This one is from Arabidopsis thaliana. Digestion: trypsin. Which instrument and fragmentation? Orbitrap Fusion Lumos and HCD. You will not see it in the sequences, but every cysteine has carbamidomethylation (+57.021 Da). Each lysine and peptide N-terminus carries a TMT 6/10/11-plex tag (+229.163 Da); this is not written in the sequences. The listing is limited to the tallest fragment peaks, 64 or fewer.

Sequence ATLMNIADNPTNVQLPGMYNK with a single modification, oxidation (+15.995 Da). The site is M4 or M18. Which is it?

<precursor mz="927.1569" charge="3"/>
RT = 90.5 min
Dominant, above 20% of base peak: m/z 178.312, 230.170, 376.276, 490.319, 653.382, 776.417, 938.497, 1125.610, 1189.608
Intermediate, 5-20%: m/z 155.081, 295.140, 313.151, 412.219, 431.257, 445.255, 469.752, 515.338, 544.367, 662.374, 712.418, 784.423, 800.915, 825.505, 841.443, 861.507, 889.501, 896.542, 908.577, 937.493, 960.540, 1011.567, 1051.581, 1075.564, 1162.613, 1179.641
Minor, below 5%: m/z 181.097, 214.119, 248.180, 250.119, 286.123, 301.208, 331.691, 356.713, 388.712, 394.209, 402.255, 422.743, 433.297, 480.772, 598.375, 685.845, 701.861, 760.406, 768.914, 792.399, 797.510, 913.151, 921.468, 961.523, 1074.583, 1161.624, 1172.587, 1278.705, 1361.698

Checked against b5 at 776.417, b6 at 889.501 and y6 at 938.497: M4 fits, no fit for M18. Site assignment: M4 (ATLM(+15.99)NIADNPTNVQLPGMYNK).

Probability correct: 99%
Labelled peaks:
155.081 internal PG
214.119 internal NV
230.170 tag ion
286.123 internal PGM
295.140 internal NPT-H2O
301.208 b1
313.151 internal NPT
376.276 y1
402.255 b2
412.219 internal PTNV
469.752 y6++
490.319 y2
515.338 b3
598.375 b4-CH4SO
653.382 y3
662.374 b4
712.418 b5-CH4SO
776.417 b5
784.423 y4
825.505 b6-CH4SO
841.443 y5
861.507 a6
889.501 b6
896.542 b7-CH4SO
938.497 y6
960.540 b7
1011.567 b8-CH4SO
1051.581 y7
1075.564 b8
1125.610 b9-CH4SO
1162.613 y8-NH3
1172.587 b9-NH3
1179.641 y8
1189.608 b9
1278.705 y9